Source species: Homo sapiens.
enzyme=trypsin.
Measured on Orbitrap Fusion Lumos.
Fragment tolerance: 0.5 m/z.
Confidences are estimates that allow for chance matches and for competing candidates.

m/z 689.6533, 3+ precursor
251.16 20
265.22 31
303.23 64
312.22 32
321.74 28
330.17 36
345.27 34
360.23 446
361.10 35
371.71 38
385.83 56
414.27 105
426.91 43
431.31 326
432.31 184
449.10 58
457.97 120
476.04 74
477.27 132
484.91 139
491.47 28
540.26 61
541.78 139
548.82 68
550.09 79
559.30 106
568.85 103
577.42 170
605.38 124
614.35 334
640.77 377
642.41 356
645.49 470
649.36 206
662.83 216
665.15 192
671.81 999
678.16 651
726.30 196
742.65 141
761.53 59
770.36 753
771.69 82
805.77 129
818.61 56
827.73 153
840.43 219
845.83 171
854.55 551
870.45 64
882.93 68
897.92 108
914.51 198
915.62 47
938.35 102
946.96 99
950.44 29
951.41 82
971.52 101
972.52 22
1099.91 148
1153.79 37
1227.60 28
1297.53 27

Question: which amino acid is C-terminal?
R, that is, arginine.

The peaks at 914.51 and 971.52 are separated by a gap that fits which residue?
The gap is 57.01, which matches glycine (G), residue mass 57.02.

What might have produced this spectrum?
(+229.16)-DSPLQGSGQQNS(+79.97)QAGQR
Reliability: 99%
Next best: none

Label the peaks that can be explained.
265.22 = b3²⁺, 303.23 = y2, 345.27 = b1, 360.23 = y3, 361.10 = y3 13C, 371.71 = y7-H3PO4²⁺, 414.27 = b2-H2O or y4-NH3, 431.31 = y4, 457.97 = b7²⁺, 477.27 = b8-H2O²⁺, 484.91 = y8²⁺, 548.82 = y9²⁺, 559.30 = y5, 577.42 = y10²⁺, 605.38 = b10-H2O²⁺, 614.35 = b10²⁺, 642.41 = b4, 649.36 = y12²⁺, 671.81 = b11²⁺, 726.30 = y6, 805.77 = b14-H3PO4²⁺, 818.61 = y15²⁺, 840.43 = y7, 854.55 = b14²⁺, 870.45 = y8-H3PO4, 882.93 = b15²⁺, 897.92 = b16-H3PO4²⁺, 914.51 = b7, 915.62 = b7 13C, 946.96 = b16²⁺, 950.44 = y8-H2O, 951.41 = y8-NH3, 971.52 = b8, 972.52 = b8 13C, 1227.60 = b10, 1297.53 = y12

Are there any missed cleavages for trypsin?
No site was missed.

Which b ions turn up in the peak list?
b1, b3, b4, b7, b8, b10, b11, b14, b15 and b16.

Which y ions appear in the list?
y2, y3, y4, y5, y6, y7, y8, y9, y10, y12 and y15.

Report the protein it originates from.
Mitogen-activated protein kinase kinase kinase kinase 4 (MAP4K4, O95819), residues 638 to 654.